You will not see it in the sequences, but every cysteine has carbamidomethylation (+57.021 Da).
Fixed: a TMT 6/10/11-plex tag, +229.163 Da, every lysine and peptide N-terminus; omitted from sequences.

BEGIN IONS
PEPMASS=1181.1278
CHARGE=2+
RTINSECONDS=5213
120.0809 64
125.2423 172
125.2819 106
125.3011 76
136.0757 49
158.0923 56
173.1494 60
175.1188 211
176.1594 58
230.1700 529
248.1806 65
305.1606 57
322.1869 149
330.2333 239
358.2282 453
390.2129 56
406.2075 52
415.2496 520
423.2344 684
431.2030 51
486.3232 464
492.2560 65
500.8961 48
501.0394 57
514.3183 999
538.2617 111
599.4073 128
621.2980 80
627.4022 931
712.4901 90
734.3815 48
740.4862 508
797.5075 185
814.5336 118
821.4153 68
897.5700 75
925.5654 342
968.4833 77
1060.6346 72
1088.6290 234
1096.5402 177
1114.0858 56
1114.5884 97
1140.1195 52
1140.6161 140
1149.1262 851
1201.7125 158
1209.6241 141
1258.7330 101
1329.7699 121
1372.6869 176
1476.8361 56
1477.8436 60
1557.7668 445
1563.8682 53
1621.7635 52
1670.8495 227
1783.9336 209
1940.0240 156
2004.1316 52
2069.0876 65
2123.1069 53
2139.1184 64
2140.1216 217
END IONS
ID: QGVLLGQYLGAFSLM[Oxidation]DTFR (prob. 99%)
Modifications: oxidation on M15
Bonds covered: 17 of 18
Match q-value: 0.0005
From protein: Uncharacterized protein (sdr16c5, A0A8C5AWS1)
Protein positions: 294-312
Protein's organism: Gadus morhua
Observed mass: 2360.241 Da
Interpreted peaks: [(120.08, "F immonium"), (136.08, "Y immonium"), (158.09, "y1-NH3"), (175.12, "y1"), (230.17, "cleaved tag"), (305.16, "y2-NH3"), (322.19, "y2"), (330.23, "a1"), (358.23, "b1"), (406.21, "y3-NH3"), (415.25, "b2"), (423.23, "y3"), (486.32, "a3"), (514.32, "b3"), (538.26, "y4"), (599.41, "a4"), (621.30, "y5-CH4SO"), (627.40, "b4"), (712.49, "a5"), (734.38, "y6-CH4SO"), (740.49, "b5"), (797.51, "b6"), (821.42, "y7-CH4SO"), (897.57, "a7"), (925.57, "b7"), (968.48, "y8-CH4SO"), (1060.63, "a8"), (1088.63, "b8"), (1096.54, "y10-CH4SO"), (1149.13, "precursor-CH4SO(2+)"), (1201.71, "b9"), (1209.62, "y11-CH4SO"), (1258.73, "b10"), (1329.77, "b11"), (1372.69, "y12-CH4SO"), (1476.84, "b12"), (1477.84, "b12 isotope"), (1557.77, "y14-CH4SO"), (1563.87, "b13"), (1621.76, "y14"), (1670.85, "y15-CH4SO"), (1783.93, "y16-CH4SO"), (1940.02, "y18-CH4SO")]

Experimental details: The sample analysed here came from Gadus morhua. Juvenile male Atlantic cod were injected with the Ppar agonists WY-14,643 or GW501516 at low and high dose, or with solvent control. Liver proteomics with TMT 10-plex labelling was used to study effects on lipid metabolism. Recorded for this sample: material: liver. Proteins were digested with trypsin. The instrument in this experiment was Q Exactive; ions were fragmented by HCD.